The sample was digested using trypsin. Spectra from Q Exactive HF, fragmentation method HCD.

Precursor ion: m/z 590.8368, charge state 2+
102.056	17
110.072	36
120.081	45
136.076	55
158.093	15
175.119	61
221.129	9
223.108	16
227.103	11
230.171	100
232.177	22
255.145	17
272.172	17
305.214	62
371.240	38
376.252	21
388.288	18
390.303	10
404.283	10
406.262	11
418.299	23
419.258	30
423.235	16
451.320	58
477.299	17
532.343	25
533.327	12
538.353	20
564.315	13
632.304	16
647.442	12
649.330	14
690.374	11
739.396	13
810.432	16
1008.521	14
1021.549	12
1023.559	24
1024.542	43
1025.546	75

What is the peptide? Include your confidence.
{"[TMTpro]-IGGYDVPR": "98%"}

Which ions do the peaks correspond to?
{"Imm-Y": 136.076, "y1-17": 158.093, "y1": 175.119, "y2-17": 255.145, "y2": 272.172, "cleaved tag": 305.214, "y3": 371.240, "a1": 390.303, "b1": 418.299, "b3": 532.343, "y5-17": 632.304, "y5": 649.330, "b5": 810.432}

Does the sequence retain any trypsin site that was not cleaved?
Zero missed sites.

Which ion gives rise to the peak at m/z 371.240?
m/z 371.240 is due to y3, that is, the last 3 residues (VPR), charge 1+.

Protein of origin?
Cytochrome P450 81F1 (CYP81F1, O65790), residues 379 to 386; the same sequence is also encoded elsewhere (other genes: 6).

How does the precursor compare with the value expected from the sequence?
By calculation the m/z is 590.8359, which means an error of +1.5 ppm.